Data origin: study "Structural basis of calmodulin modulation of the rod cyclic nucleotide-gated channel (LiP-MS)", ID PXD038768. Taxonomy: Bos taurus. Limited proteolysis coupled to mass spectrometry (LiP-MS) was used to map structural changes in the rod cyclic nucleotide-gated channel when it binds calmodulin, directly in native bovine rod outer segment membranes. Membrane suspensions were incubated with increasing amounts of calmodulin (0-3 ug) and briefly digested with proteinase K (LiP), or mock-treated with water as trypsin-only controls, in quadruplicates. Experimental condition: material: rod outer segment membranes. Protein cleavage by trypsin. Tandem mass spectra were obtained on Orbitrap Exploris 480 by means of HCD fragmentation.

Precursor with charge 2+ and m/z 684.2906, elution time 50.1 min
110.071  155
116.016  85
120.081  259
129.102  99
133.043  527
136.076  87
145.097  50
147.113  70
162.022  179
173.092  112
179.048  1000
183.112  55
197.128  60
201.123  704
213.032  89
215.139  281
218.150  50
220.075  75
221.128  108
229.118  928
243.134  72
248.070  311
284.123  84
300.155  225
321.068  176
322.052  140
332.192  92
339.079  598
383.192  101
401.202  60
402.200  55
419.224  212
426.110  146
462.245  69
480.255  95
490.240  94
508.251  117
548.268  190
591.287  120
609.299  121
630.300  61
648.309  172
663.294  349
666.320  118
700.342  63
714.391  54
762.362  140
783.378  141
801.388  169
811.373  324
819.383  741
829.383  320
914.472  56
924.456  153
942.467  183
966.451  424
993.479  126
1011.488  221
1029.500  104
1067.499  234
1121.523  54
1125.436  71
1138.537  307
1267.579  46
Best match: ELAGHTGYLSC[Carbamidomethyl]C[Carbamidomethyl] (0.99)
Modifications: carbamidomethylation on C11 and carbamidomethylation on C12 | Formula: C56H86N16O20S2 | Matched intensity: 43% | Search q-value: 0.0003 | Source protein: Guanine nucleotide-binding protein G(I)/G(S)/G(T) subunit beta-1 (GNB1, P62871) | Precursor neutral mass: 1366.567 Da
Peak assignments: 110.071 = imm(H); 133.043 = imm(C(cam)); 136.076 = imm(Y); 179.048 = y(1); 215.139 = a(2); 243.134 = b(2); 321.068 = y(2)-H2O; 339.079 = y(2); 426.110 = y(3); 480.255 = a(5); 490.240 = b(5)-H2O; 508.251 = b(5); 591.287 = b(6)-H2O; 609.299 = b(6); 648.309 = b(7)-H2O; 666.320 = b(7); 801.388 = a(8); 811.373 = b(8)-H2O; 829.383 = b(8); 914.472 = a(9); 924.456 = b(9)-H2O; 942.467 = b(9); 1011.488 = b(10)-H2O; 1029.500 = b(10); 1125.436 = y(10)